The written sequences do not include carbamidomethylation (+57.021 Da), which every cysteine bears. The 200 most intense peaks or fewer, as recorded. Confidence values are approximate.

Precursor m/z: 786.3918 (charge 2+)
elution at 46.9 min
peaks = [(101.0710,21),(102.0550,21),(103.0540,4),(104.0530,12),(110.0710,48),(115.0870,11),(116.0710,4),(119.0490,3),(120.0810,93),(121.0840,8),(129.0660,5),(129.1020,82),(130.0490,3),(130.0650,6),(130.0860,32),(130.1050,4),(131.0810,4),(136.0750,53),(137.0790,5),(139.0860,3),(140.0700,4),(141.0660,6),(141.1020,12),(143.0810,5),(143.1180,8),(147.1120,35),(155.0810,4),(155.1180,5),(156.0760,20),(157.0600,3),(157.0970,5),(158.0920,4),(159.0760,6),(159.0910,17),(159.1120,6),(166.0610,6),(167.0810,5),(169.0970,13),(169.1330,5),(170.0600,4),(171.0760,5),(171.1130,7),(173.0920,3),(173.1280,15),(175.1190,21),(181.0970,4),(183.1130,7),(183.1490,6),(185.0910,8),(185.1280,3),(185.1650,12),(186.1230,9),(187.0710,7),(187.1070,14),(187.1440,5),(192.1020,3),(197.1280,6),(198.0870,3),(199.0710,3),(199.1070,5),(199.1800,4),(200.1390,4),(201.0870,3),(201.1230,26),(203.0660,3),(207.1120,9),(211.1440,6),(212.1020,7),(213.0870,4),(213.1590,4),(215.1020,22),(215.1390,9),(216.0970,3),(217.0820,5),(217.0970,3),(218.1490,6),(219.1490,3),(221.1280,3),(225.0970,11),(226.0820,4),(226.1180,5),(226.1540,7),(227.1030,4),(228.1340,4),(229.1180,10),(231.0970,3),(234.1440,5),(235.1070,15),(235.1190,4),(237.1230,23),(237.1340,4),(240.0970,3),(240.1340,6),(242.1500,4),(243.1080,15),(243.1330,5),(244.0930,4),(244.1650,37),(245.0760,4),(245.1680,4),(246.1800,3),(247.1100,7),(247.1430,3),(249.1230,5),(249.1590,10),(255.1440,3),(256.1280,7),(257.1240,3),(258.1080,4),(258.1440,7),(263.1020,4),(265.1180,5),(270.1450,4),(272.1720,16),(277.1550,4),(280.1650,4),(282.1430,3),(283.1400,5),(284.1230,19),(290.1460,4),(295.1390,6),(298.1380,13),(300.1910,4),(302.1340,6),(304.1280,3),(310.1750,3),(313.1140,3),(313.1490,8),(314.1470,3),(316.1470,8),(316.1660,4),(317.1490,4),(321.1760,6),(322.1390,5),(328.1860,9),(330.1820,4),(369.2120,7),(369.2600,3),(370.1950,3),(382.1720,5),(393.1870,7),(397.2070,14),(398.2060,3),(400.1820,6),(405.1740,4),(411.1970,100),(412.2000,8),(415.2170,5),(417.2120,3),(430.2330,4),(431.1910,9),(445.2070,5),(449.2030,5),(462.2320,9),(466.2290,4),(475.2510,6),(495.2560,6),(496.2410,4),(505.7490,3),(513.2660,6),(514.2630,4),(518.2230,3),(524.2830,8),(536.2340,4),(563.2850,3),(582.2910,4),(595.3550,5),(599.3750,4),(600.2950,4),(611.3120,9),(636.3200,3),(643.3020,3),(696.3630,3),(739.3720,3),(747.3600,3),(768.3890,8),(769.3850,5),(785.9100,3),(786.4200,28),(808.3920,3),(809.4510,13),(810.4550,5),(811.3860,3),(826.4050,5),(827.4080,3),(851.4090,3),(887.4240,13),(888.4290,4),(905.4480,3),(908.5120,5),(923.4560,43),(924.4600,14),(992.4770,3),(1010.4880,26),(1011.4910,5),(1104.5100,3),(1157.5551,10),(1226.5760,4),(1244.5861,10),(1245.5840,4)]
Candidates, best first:
#1 VDLSFSPSQSLPASH, probability 0.99
Chemical formula: C69H106N18O24 | Share of listed intensity explained: 36% | Bond coverage: 13 of 14 | Protein match: Alpha-2-macroglobulin (A2M, P01023) | Location: 568-582 | Organism: Homo sapiens | Neutral mass: 1570.769 Da | Termini: one end was not made by the enzyme
Labelled peaks: 101.0710 [Imm-Q]; 110.0710 [Imm-H]; 120.0810 [Imm-F]; 121.0840 [Imm-F 13C]; 156.0760 [y1]; 187.1070 [a2]; 215.1020 [b2]; 225.0970 [y2-H2O]; 243.1080 [y2]; 256.1280 [internal PAS]; 295.1390 [internal PSQ-H2O]; 298.1380 [internal DLS-H2O]; 300.1910 [a3]; 304.1280 [internal SFS-H2O]; 310.1750 [b3-H2O]; 313.1490 [internal PSQ]; 314.1470 [y3]; 316.1470 [internal DLS]; 322.1390 [internal SFS]; 328.1860 [b3]; 369.2120 [internal SLPA]; 393.1870 [y4-H2O]; 397.2070 [b4-H2O]; 400.1820 [internal SPSQ]; 411.1970 [y4]; 412.2000 [y4 13C]; 415.2170 [b4]; 462.2320 [y9++]; 505.7490 [y10++]; 513.2660 [internal PSQSL]; 524.2830 [y5]; 611.3120 [y6]; 739.3720 [y7]; 808.3920 [y8-H2O]; 826.4050 [y8]; 827.4080 [y8 13C]; 905.4480 [y9-H2O]; 923.4560 [y9]; 924.4600 [y9 13C]; 992.4770 [y10-H2O]; 1010.4880 [y10]; 1011.4910 [y10 13C]; 1157.5551 [y11]; 1226.5760 [y12-H2O]; 1244.5861 [y12]; 1245.5840 [y12 13C]

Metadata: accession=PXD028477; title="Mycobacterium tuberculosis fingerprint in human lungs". Organisms in this study: Homo sapiens and Mycobacterium tuberculosis H37Rv. Proof-of-concept study testing whether pulmonary tuberculosis can be diagnosed from exhaled breath condensate (EBC) by detecting Mycobacterium tuberculosis lipids, lipoarabinomannan and proteins. Label-free proteomics compared individual EBCs from smear-positive adult TB patients and culture- or smear-positive children with healthy adults, healthy children and adults with bacterial pneumonia, and followed some children during anti-TB treatment. Conditions of this sample: material: exhaled breath condensate; extract: total protein, trypsin digest. enzyme=trypsin. The data come from Q Exactive HF-X.